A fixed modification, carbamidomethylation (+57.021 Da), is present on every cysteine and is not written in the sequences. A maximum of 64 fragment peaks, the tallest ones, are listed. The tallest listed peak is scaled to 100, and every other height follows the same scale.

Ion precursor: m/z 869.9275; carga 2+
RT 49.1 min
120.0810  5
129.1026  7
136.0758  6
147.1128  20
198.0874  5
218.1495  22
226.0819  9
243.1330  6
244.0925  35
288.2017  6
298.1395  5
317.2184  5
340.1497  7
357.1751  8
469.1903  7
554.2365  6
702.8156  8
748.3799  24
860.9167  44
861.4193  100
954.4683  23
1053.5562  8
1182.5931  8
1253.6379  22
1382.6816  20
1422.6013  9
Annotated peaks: y1+ +K = 147.1128, y2+ +A = 218.1495, y3+ +V = 317.2184, y10+ = 1053.5562, y11+ +E = 1182.5931, y12+ +A = 1253.6379, y13+ +E = 1382.6816, y14++ +L = 748.3799, b2+ +QD = 244.0925, b3+ +L = 357.1751, y1-H2O+ = 129.1026, b2-H2O+ = 226.0819, b3-NH3+ = 340.1497, b4-NH3+ = 469.1903, parent-H2O++ = 860.9167, parent-NH3++ = 861.4193, LE internal = 243.1330
Peptide matches:
1. QDLEAEVSQLTGEVAK plus a sodium ion in place of a proton (+21.982 Da), site not determined (prob. 90%)
Source protein: Protein diaphanous homolog 1 (DIAPH1, O60610) | Position in protein: 535-550 | Protein's organism: Homo sapiens

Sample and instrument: Source organism: Homo sapiens. Protein digestion was performed with trypsin. Instrument used: Q Exactive. Fragmentation used: HCD.